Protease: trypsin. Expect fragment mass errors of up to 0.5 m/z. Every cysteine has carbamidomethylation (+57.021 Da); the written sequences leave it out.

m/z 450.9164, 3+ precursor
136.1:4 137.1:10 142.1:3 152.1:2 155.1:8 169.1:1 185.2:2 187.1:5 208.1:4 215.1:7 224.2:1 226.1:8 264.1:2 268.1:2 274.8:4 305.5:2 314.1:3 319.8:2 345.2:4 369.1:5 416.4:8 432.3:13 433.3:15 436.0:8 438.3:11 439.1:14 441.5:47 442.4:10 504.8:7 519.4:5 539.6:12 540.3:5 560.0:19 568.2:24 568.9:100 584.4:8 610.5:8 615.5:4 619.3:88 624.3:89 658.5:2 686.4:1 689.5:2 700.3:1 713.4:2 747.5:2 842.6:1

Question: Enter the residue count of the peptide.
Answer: Its length is 11 residues.

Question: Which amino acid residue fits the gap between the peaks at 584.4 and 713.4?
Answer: For a gap of 129.0, the match is glutamate (E), with residue mass 129.0.

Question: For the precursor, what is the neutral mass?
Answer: 1349.727 Da, i.e. (m/z − 1.00728) × 3.

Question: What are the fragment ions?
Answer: 155.1 is y1 +K(+8); 369.1 is y3 +IT; 584.4 is y5 +SQ; 713.4 is y6 +E; 504.8 is y8^2 +R(+10)E; 568.9 is y9^2 +Q; 619.3 is y10^2 +T; 215.1 is b2 +LT; 319.8 is b5^2 +QR(+10)E; 137.1 is y1-18; 560.0 is y9-18^2; 187.1 is a2; 539.6 is b9-18^2 or b9-17^2

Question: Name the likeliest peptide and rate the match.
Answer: LTQR(+10)EESQITK(+8)
Conf.: secure, 99%